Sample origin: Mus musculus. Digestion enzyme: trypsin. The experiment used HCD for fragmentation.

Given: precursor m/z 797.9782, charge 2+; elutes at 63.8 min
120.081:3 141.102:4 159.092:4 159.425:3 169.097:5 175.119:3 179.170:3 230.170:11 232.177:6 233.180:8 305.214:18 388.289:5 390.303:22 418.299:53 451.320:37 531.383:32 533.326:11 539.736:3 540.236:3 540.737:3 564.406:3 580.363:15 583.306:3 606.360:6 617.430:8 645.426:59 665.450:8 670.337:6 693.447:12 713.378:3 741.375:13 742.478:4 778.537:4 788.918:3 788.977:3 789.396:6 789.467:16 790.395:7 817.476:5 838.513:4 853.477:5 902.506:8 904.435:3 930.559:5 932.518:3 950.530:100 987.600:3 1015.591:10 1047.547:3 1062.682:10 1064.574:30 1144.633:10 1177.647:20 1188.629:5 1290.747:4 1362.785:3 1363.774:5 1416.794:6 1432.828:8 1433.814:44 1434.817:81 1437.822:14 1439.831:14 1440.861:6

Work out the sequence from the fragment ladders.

Precursor (2+) at m/z 797.9782: neutral mass 1593.942 Da.

y series (read from the C-terminus; start 19.018, water plus a proton):
y1 451.320: +432.302 = K(+304.21)
y2 580.363: +129.043 = E
y3 693.447: +113.084 = L/I
y4 853.477: +160.030 = C(+57.02)
y5 950.530: +97.053 = P
y6 1064.574: +114.044 = N
y7 1177.647: +113.073 = L/I
Step from the final y ion to the whole peptide (MH+): 417.30 = L/I with the terminal +304.21

The b ladder begins at 1.007 (a proton) and is read from the N-terminus:
b1 418.299: +417.292 = L/I with the terminal +304.21
b2 531.383: +113.084 = L/I
b3 645.426: +114.043 = N
b4 742.478: +97.052 = P
b5 902.506: +160.028 = C(+57.02)
b6 1015.591: +113.085 = L/I
b7 1144.633: +129.042 = E
Gap between the last b ion and the whole peptide (MH+, less water): 432.31 = K(+304.21)

Spectrum assigned to [+304.2071]-LLNPC[+57.0215]LEK[+304.2071] (calc. 1593.941 Da). Caveat: nothing in these steps tells L from I.

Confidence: very high, 99%
Ion assignments:
- 950.53: y5
- 645.43: b3
- 418.30: b1
- 451.32: y1
- 531.38: b2
- 1064.57: y6
- 390.30: a1
- 1177.65: y7
- 305.21: cleaved tag
- 789.47: precursor-17^2+
- 580.36: y2
- 693.45: y3
- 1144.63: b7
- 1015.59: b6
- 617.43: a3
- 902.51: b5
- 853.48: y4
- 742.48: b4
- 932.52: y5-18
- 1047.55: y6-17
- 987.60: a6
- 788.98: precursor-18^2+